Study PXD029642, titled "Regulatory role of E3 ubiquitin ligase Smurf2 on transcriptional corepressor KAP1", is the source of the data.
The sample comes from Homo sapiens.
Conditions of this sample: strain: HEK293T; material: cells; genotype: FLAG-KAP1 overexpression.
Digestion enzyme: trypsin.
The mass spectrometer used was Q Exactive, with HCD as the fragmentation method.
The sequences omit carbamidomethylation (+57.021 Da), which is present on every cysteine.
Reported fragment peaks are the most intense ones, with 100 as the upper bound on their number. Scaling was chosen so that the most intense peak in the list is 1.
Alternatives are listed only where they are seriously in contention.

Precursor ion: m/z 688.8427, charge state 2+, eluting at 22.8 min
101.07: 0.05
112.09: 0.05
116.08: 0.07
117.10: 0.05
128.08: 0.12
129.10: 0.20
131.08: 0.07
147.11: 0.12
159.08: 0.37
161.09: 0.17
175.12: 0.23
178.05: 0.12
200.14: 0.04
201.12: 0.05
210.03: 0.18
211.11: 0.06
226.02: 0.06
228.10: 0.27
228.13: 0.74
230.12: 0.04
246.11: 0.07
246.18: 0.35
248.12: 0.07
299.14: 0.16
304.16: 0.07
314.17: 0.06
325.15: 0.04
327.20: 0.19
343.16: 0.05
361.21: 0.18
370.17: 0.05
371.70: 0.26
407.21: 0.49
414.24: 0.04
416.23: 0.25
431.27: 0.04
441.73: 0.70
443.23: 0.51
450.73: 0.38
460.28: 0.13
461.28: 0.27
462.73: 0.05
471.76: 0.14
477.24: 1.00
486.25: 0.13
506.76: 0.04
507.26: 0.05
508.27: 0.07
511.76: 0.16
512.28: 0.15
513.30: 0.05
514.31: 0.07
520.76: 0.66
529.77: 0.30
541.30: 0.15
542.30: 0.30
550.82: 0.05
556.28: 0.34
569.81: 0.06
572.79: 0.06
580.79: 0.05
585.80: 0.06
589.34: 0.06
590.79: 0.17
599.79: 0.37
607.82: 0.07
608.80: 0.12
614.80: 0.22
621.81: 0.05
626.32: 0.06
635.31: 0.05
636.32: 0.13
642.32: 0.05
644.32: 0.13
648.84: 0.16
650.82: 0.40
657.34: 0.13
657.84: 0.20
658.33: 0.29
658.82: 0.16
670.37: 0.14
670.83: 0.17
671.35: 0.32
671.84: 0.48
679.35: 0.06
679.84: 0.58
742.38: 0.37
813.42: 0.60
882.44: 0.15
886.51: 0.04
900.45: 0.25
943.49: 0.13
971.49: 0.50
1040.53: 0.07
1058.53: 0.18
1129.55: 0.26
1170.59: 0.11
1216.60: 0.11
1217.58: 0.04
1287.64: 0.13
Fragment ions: immonium R-17 (112.09) | SA-28 internal (131.08) | SA internal (159.08) | y2 (161.09) | SAS-18 internal (228.10) | y3-18 (230.12) | SAS internal (246.11) | y3 (248.12) | b8^2+ (371.70) | b9^2+ (407.21) | b4 (416.23) | b10-18^2+ (441.73) | b10^2+ (450.73) | b11-18^2+ (477.24) | b11^2+ (486.25) | b12-18^2+ (520.76) | b12^2+ (529.77) | b13-18^2+ (556.28) | b14-18^2+ (599.79) | b14^2+ (608.80) | y8 (635.31) | b15^2+ (644.32) | b7 (671.35) | precursor-18^2+ (679.84) | b8 (742.38) | b9 (813.42) | b10-18 (882.44) | b10 (900.45) | a11 (943.49) | b11 (971.49) | b12-18 (1040.53) | b12 (1058.53) | b13 (1129.55) | b14 (1216.60) | b15 (1287.64)
Ranking:
* RSTAPSAAASASASAA - very strong, 99%
PTMs: none
Monoisotopic mass: 1375.6692 Da
Precursor mass error: +1.2 ppm
Share of listed intensity explained: 53%
Bonds covered: 10 of 15
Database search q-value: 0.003
Protein match: Transcription intermediary factor 1-beta (TRIM28, Q13263)
Protein positions: 32-47
Species: Homo sapiens
Precursor neutral mass: 1375.671 Da
Specificity: one end was not made by the enzyme
Order taken from the database: R1-A4, P5-A7